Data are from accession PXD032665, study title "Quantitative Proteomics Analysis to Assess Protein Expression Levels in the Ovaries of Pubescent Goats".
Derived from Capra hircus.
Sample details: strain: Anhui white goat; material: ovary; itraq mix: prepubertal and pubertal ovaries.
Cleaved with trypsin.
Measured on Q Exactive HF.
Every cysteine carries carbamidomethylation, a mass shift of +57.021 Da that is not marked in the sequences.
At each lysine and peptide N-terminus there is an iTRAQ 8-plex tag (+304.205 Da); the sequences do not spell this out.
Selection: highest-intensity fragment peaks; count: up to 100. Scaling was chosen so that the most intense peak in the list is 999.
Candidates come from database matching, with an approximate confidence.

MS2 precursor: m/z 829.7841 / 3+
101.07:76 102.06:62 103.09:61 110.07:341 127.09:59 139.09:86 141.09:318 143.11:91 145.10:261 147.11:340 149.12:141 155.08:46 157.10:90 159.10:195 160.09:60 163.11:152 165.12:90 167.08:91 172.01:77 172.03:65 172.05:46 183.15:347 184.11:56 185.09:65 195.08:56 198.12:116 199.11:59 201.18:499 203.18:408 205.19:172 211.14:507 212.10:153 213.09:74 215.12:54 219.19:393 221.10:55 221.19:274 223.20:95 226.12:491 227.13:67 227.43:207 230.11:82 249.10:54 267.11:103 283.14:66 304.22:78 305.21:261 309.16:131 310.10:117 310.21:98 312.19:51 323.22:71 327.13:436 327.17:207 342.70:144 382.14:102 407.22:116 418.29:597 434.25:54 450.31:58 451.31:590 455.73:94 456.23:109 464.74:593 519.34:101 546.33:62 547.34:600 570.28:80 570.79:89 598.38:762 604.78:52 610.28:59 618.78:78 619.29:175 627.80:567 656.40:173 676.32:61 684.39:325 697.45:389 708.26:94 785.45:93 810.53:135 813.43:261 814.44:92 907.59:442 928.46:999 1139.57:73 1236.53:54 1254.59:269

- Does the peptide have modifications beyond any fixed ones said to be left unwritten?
  None to report.

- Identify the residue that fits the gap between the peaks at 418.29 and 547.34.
  The gap amounts to 129.05; the matching residue is glutamate (E) at residue mass 129.04.

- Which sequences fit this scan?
  LEHEDPNDPQTPLVFK
How sure: 99%

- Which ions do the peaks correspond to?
  b5+ 928.46; y2+ 598.38; b2+ 547.34; b1+ 418.29; b5++ 464.74; y1+ 451.31; b8++ 627.80; internal PL 211.14; internal PQ 226.12; y5+ 907.59; internal DPN 327.13; y3+ 697.45; internal PL-CO 183.15; immonium H 110.07; b3+ 684.39; b8+ 1254.59; b4+ 813.43; b8-NH3++ 619.29; a3+ 656.40; internal PN 212.10; b3++ 342.70; y4+ 810.53; internal PQ-CO 198.12; b4++ 407.22; b5-H2O++ isotope 456.23; internal EH 267.11; a2+ 519.34; internal PLV 310.21; b5-H2O++ 455.73; a4+ 785.45; internal QT 230.11; b7++ 570.28; b8-H2O++ 618.78; immonium Q 101.07; internal DP 213.09; b7+ 1139.57; internal DP-CO 185.09; immonium E 102.06; b9++ 676.32; internal TP 199.11; internal PN-CO 184.11; internal EH-H2O 249.10; internal TPL 312.19

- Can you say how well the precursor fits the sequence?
  The expected m/z is 829.7828, making the error +1.5 ppm.

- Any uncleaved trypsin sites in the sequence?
  Zero.

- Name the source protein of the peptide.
  Presequence protease, mitochondrial (A0A8C2RQF8), residues 239 to 254; it is shared, with other genes numbering 6.

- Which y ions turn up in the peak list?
  y1, y2, y3, y4 and y5.